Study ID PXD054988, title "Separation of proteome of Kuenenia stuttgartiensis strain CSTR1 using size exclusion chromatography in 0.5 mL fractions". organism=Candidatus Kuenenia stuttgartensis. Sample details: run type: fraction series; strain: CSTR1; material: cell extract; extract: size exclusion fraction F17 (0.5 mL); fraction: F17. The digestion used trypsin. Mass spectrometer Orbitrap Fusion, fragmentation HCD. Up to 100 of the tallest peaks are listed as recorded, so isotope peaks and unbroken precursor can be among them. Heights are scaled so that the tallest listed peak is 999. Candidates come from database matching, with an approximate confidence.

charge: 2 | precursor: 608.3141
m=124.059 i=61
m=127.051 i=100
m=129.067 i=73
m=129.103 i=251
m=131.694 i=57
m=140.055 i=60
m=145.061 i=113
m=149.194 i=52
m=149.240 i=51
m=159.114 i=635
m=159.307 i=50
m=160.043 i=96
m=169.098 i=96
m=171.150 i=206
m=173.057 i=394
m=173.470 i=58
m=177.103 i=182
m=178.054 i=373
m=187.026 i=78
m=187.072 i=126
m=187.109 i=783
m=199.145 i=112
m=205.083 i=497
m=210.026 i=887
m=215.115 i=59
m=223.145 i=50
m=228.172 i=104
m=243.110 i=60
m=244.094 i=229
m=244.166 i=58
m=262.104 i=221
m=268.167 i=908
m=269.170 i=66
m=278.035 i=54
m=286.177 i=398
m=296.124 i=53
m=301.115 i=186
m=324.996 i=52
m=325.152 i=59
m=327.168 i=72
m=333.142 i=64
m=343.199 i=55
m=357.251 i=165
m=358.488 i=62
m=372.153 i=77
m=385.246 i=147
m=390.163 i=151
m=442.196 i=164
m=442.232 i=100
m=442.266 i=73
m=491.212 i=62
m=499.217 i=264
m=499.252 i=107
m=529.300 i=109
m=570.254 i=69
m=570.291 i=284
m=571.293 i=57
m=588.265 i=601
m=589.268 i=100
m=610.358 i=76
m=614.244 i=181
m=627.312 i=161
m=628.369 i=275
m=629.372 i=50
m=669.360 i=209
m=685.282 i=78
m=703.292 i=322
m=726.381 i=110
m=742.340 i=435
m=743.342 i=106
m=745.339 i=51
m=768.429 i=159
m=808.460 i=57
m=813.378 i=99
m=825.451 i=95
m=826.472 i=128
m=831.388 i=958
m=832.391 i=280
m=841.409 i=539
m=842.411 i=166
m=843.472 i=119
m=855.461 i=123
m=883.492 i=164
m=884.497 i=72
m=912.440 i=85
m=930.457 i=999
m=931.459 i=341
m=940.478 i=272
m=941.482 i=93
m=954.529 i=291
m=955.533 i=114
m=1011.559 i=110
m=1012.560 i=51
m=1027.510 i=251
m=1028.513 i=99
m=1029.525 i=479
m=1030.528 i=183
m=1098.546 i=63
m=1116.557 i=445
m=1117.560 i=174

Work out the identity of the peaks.
mz,ion
205.083,y2 +DA
262.104,y3 +G
333.142,y4 +A
390.163,y5 +G
491.212,y6 +T
588.265,y7 +P
703.292,y8 +D
831.388,y9 +K
930.457,y10 +V
1029.525,y11 +V
1116.557,y12 +S
187.109,b2 +VS
286.177,b3 +V
385.246,b4 +V
628.369,b6 +KD
826.472,b8 +PT
883.492,b9 +G
954.529,b10 +A
1011.559,b11 +G
187.072,y2-H2O
244.094,y3-H2O
372.153,y5-H2O
570.254,y7-H2O
685.282,y8-H2O
813.378,y9-H2O
912.440,y10-H2O
1098.546,y12-H2O
169.098,b2-H2O
268.167,b3-H2O
610.358,b6-H2O
808.460,b8-H2O
159.114,a2
357.251,a4
129.067,int GA
145.061,int GD-CO
171.150,int VV-CO
173.057,int GD
199.145,int VV
228.172,int VK
301.115,int GAGD
327.168,int PTGA
343.199,int VKD
442.232,int KDPT
442.266,int VVKD
499.217,int PTGAGD
269.170,b3-H2O 13C
589.268,y7 13C
629.372,b6 13C
832.391,y9 13C
884.497,b9 13C
931.459,y10 13C
955.533,b10 13C
1012.560,b11 13C
1030.528,y11 13C
1117.560,y12 13C

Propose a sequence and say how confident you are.
1. VSVVKDPTGAGDA (prob. 0.99)

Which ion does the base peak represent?
The ion at m/z 930.457 is y10, corresponding to the last 10 residues (VKDPTGAGDA), charge 1+.

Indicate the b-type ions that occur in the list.
b2, b3, b4, b6, b8, b9, b10 and b11.

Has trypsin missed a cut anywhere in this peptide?
Total missed: 1 (after K5).